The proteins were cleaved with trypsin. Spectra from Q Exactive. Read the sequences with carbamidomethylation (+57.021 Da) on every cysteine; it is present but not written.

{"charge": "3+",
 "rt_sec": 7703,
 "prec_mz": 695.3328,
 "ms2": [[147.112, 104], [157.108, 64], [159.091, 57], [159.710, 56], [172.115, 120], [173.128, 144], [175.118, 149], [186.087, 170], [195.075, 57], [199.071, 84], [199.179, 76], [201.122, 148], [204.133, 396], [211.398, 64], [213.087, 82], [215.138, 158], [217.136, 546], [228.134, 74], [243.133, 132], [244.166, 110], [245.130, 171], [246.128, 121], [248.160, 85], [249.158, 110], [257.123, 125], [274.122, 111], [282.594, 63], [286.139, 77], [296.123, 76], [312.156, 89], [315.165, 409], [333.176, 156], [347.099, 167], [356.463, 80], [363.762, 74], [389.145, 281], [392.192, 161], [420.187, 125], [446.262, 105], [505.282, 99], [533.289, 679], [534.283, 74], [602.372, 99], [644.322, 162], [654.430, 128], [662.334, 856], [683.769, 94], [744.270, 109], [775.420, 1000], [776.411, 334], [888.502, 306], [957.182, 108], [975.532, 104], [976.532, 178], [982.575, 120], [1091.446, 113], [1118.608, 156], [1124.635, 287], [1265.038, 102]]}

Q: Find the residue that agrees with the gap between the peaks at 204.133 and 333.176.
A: The step is 129.043; glutamate (E) has residue mass 129.043 and matches it.

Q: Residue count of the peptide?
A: Residue count: 20.

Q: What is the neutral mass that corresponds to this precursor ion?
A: Evaluating 3 × (m/z − 1.00728) gives 2082.977 Da.

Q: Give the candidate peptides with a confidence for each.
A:
- GAGAYICGEETSLIESLEGK (very strong)

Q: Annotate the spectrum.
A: 147.112: y1 | 173.128: SL-CO internal | 186.087: b3 | 201.122: SL internal | 204.133: y2 | 215.138: IE-CO internal | 243.133: IE internal | 246.128: IC-CO internal | 257.123: b4 | 274.122: IC internal | 315.165: y3-H2O | 333.176: y3 | 347.099: CGE internal | 392.192: a5 | 420.187: b5 | 446.262: y4 | 533.289: y5 | 644.322: y6-H2O | 662.334: y6 | 775.420: y7 | 888.502: y8 | 975.532: y9 | 1091.446: b11-H2O

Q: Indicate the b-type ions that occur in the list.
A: b3, b4 and b5.

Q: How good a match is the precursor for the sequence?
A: theoretical_mz=695.3333; error=-0.7 ppm.

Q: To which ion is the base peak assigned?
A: For m/z 775.420, the assignment is y7: the last 7 residues (IESLEGK), charge 1+.